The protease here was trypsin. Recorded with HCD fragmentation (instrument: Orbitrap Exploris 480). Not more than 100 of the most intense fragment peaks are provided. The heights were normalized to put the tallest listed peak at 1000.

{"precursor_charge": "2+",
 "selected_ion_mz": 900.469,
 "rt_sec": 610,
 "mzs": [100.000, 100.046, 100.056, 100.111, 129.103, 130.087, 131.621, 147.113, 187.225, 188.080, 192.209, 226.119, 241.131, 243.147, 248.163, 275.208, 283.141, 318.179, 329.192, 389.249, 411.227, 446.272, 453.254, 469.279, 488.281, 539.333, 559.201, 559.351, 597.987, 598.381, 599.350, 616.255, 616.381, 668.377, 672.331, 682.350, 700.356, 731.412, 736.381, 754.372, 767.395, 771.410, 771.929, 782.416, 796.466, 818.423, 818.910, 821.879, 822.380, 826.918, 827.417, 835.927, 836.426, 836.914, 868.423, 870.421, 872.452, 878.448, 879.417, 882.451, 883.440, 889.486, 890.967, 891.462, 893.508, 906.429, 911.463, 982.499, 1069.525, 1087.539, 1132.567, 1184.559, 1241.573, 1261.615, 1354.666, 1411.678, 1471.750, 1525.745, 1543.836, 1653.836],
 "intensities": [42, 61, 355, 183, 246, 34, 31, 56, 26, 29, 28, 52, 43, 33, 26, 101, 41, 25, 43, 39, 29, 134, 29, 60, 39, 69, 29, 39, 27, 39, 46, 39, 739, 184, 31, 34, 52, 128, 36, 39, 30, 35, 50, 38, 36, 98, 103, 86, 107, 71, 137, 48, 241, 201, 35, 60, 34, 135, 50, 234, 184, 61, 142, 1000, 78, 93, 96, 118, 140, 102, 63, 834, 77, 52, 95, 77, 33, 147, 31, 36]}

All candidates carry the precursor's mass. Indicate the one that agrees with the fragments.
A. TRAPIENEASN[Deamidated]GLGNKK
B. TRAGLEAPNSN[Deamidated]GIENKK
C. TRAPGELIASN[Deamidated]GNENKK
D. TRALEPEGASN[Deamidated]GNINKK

A, i.e. TRAPIENEASN[Deamidated]GLGNKK. Ion types: b and y; matched: 27 for A, 10 for B, 10 for C and 14 for D.

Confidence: 99%
Fragment assignments:
y1: 147.11
y2: 275.21
y3: 389.25
y4: 446.27
y5: 559.35
y6: 616.38
y7: 731.41
y8: 818.42
y9: 889.49
y11: 1132.57
y12: 1261.62
y14: 1471.75
y14^2: 736.38
b3: 329.19
b5: 539.33
b6: 668.38
b7: 782.42
b8: 911.46
b9: 982.50
b10: 1069.53
b11: 1184.56
b12: 1241.57
b13: 1354.67
b14: 1411.68
b15: 1525.75
b16: 1653.84
b16^2: 827.42
y1-18: 129.10
y1-17: 130.09
y6-17: 599.35
y9-17: 872.45
b2-17: 241.13
b15-18^2: 754.37
b16-17^2: 818.91
precursor-18^2: 891.46
internal NK: 243.15
internal APIE: 411.23